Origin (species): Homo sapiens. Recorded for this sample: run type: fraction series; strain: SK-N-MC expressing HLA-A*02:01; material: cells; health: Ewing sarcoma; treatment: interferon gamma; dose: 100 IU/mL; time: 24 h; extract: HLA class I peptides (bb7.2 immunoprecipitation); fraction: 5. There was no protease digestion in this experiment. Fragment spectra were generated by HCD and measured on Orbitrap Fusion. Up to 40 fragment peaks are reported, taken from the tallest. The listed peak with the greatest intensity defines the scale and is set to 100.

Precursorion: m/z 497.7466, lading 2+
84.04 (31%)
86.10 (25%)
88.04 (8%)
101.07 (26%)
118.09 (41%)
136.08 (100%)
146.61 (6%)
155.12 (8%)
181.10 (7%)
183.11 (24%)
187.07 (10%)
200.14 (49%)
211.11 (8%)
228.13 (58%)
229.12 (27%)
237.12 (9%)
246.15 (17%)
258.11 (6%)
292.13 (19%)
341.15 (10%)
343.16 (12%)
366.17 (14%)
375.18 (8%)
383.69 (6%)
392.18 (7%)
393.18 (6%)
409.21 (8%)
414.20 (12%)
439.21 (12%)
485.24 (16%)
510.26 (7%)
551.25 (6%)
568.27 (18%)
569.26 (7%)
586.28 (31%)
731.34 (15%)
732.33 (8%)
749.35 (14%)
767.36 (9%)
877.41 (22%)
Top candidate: NLDAATYQV (confidence 99%)
Chemical formula: C43H67N11O16 | Error: +1.9 ppm | Explained intensity: 84% | Bonds covered: 7 of 8 | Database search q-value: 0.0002 | Protein's organism: Homo sapiens | Observed mass: 993.479 Da | Order not fixed by the main ion series: N1-L2
Marked peaks: 84.04 = immonium Q-NH3; 86.10 = immonium L/I; 88.04 = immonium D; 101.07 = immonium Q; 118.09 = y1; 136.08 = immonium Y; 187.07 = int(DA); 200.14 = a2; 211.11 = b2-NH3; 228.13 = b2; 229.12 = y2-NH3; 246.15 = y2; 258.11 = int(DAA); 292.13 = int(YQ); 343.16 = b3; 392.18 = y3-NH3; 393.18 = int(TYQ); 409.21 = y3; 414.20 = b4; 485.24 = b5; 510.26 = y4; 568.27 = b6-H2O; 569.26 = b6-NH3; 586.28 = b6; 731.34 = b7-H2O; 749.35 = b7; 767.36 = y7; 877.41 = b8